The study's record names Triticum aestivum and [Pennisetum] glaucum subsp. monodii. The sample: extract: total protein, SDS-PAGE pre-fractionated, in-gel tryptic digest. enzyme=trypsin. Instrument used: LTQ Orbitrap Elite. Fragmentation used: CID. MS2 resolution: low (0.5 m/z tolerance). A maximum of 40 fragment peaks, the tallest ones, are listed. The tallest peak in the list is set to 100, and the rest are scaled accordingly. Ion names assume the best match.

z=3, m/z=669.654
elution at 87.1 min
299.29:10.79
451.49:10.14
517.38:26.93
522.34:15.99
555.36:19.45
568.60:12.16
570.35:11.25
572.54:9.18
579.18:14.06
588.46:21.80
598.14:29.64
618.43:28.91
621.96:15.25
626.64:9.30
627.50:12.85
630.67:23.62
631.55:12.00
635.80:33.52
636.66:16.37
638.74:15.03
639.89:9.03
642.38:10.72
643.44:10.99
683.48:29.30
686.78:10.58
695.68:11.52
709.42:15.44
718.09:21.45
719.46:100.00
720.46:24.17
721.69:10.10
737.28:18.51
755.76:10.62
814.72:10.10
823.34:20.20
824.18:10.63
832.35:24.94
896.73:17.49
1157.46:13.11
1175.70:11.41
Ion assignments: {"y(4)": 517.38, "y(5)": 618.43, "y(6)": 719.46, "y(12)²⁺": 683.48, "b(4)": 555.36, "b(5)": 642.38, "b(10)": 1175.70, "b(10)²⁺": 588.46, "b(12)²⁺": 695.68, "y(8)-H2O²⁺": 451.49, "y(13)-H2O²⁺": 718.09, "b(11)-H2O²⁺": 635.80, "a(2)": 299.29, "y(6) M+1": 720.46}
Best candidate: YYGK[Carbamyl]SSPFDSLTTDNLR (prob. 35%)
Measured neutral mass: 2005.940 Da